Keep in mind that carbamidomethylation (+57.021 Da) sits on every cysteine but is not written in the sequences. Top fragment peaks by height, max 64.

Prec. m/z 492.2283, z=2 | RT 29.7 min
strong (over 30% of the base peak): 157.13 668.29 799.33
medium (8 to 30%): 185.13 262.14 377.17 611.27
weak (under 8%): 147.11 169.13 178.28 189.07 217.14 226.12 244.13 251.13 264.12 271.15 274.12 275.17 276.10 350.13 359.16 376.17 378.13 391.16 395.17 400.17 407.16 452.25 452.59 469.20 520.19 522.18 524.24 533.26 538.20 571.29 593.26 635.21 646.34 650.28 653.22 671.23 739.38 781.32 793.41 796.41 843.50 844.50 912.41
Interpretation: ALMGSFDDK (0.99)
Modifications: none | Chemical formula: C42H66N10O15S | Monoisotopic mass: 982.4430 Da | Share of listed intensity explained: 85% | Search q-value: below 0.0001 | Measured neutral mass: 982.442 Da
Explained peaks:
y1 147.11
a2 157.13
b2 185.13
MG internal 189.07
y2-18 244.13
y2 262.14
MGS internal 276.10
SFD internal 350.13
y3-18 359.16
y3 377.17
FDD internal 378.13
y7-18^2+ 391.16
y7^2+ 400.17
GSFD internal 407.16
y4 524.24
y5-18 593.26
y5 611.27
y6-18 650.28
y6 668.29
y7-18 781.32
y7 799.33
y8 912.41
Probably mixed in: EKNDPVFLEEAGK (3+), giving y3 275.17, y5 533.26, y6 646.34, y7 793.41

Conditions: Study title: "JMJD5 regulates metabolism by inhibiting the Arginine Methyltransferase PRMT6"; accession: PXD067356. The study covers Homo sapiens and Mus musculus. The digestion used trypsin. The peptide ions were fragmented by HCD; the mass spectrometer was Orbitrap Fusion Lumos.